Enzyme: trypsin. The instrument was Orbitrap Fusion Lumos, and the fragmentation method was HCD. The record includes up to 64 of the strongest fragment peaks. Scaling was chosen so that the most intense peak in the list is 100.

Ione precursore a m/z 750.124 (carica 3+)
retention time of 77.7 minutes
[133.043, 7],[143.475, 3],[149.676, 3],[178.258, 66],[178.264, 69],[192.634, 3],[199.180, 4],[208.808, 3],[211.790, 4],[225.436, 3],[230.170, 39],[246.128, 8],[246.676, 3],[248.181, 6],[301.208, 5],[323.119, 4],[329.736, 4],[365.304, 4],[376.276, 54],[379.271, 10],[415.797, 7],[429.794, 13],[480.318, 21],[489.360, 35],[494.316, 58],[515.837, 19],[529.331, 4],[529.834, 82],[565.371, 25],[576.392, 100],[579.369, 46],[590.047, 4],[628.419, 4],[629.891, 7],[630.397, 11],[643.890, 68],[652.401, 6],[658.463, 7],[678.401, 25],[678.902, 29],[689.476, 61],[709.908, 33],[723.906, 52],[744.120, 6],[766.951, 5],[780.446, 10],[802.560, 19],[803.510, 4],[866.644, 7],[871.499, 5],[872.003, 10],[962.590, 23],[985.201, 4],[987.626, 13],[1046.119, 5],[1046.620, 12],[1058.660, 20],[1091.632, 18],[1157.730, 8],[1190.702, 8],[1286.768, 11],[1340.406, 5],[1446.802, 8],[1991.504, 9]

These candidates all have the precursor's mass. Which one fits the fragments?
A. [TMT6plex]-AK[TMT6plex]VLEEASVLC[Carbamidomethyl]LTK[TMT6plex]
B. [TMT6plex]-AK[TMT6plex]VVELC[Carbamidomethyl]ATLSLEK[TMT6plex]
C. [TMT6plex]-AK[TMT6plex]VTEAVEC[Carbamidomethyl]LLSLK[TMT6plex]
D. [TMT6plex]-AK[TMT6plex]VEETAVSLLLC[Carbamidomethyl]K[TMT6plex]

Selected: C, [TMT6plex]-AK[TMT6plex]VTEAVEC[Carbamidomethyl]LLSLK[TMT6plex]. Number of matched b and y ions: 8 for A, 6 for B, 24 for C and 8 for D.

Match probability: 0.99
Peak identities: [(376.276, "y1 +K[TMT6plex]"), (489.360, "y2 +L"), (576.392, "y3 +S"), (689.476, "y4 +L"), (802.560, "y5 +L"), (962.590, "y6 +C[Carbamidomethyl]"), (1091.632, "y7 +E"), (1190.702, "y8 +V"), (301.208, "b1 +[TMT6plex]-A"), (658.463, "b2 +K[TMT6plex]"), (329.736, "b2++"), (379.271, "b3++ +V"), (429.794, "b4++ +T"), (987.626, "b5 +E"), (494.316, "b5++"), (1058.660, "b6 +A"), (529.834, "b6++"), (1157.730, "b7 +V"), (579.369, "b7++"), (1286.768, "b8 +E"), (643.890, "b8++"), (1446.802, "b9 +C[Carbamidomethyl]"), (723.906, "b9++"), (780.446, "b10++ +L"), (871.499, "b12-H2O++"), (744.120, "p-H2O+++"), (133.043, "immonium C(cam)"), (230.170, "cleaved tag"), (872.003, "b12-H2O++ iso1")]